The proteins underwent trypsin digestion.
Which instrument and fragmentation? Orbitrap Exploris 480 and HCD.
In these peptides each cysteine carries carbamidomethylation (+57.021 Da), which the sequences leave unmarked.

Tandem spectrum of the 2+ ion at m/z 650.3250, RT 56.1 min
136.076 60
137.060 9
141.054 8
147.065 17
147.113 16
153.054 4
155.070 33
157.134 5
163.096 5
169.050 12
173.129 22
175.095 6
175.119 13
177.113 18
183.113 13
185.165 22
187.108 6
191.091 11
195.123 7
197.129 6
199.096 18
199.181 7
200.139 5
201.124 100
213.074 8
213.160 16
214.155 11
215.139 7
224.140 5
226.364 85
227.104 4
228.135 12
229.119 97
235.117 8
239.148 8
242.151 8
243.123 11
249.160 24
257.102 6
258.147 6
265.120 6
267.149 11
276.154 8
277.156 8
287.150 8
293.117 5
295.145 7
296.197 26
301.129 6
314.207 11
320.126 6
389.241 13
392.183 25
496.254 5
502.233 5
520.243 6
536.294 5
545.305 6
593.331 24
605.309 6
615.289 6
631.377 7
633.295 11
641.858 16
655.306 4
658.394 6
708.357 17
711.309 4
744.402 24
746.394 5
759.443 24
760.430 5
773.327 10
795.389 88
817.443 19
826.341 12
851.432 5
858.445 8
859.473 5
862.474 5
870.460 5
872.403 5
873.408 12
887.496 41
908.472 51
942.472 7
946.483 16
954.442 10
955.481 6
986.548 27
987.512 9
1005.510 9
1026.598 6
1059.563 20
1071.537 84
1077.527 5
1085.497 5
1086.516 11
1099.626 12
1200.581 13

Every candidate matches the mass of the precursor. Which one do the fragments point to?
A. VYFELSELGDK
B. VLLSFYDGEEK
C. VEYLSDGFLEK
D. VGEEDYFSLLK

Choice C (VEYLSDGFLEK). Totals of matched b and y ions: 2 for A, 4 for B, 11 for C and 2 for D.

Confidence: 0.99
Ions assigned: [(136.08, "imm(Y)"), (147.11, "y1+"), (201.12, "a2+"), (229.12, "b2+"), (258.15, "y2-H2O+"), (276.15, "y2+"), (320.13, "internal-DGF"), (389.24, "y3+"), (392.18, "b3+"), (593.33, "y5+"), (708.36, "y6+"), (795.39, "y7+"), (908.47, "y8+"), (1071.54, "y9+"), (1200.58, "y10+")]
Probable second peptide in the scan: QLLEGELETLR (2+, m/z 650.86): y1+ 175.12, b2+ 242.15, y5+ 631.38, y7+ 817.44, y8+ 946.48, y9+ 1059.56